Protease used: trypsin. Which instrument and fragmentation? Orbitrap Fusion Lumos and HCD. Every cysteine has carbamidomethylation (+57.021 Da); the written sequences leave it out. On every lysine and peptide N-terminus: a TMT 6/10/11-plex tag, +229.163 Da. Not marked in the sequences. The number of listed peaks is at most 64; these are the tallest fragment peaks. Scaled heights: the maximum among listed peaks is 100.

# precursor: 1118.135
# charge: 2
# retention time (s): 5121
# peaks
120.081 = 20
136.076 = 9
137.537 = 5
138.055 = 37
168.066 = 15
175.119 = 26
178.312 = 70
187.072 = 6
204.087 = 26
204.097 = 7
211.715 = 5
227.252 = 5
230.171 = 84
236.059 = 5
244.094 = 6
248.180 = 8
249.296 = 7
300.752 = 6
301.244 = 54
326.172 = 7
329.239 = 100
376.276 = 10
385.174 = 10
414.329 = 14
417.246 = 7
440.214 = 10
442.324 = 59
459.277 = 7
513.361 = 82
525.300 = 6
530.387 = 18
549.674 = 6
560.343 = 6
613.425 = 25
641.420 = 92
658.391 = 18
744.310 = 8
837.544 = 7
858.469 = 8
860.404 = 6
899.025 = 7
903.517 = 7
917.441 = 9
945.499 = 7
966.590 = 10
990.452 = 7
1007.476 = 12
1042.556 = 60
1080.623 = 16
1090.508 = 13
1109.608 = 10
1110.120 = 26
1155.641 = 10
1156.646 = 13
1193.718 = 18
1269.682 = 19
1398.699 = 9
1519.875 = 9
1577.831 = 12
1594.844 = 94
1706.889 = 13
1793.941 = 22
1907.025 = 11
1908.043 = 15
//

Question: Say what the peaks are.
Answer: 175.119 y1+; 230.171 tag ion; 244.094 internal EN; 301.244 a1+; 326.172 internal PVE; 329.239 b1+; 385.174 internal PSAE; 414.329 a2+; 417.246 y3+; 440.214 internal PVEN; 442.324 b2+; 513.361 b3+; 613.425 a4+; 641.420 b4+; 658.391 y5+; 837.544 b6+; 858.469 y7+; 945.499 y8+; 966.590 b7+; 1042.556 y9+; 1080.623 b8+; 1155.641 y10+; 1156.646 y10+ 13C; 1193.718 b9+; 1269.682 y11+; 1577.831 y14-NH3+; 1594.844 y14+; 1793.941 y16+; 1907.025 y17+; 1908.043 y17+ 13C

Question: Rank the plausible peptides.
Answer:
1) VIAQPVENLPSAEIQLER, probability 99%

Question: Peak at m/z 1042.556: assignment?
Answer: At m/z 1042.556: y9+, corresponding to the last 9 residues (PSAEIQLER), charge 1+.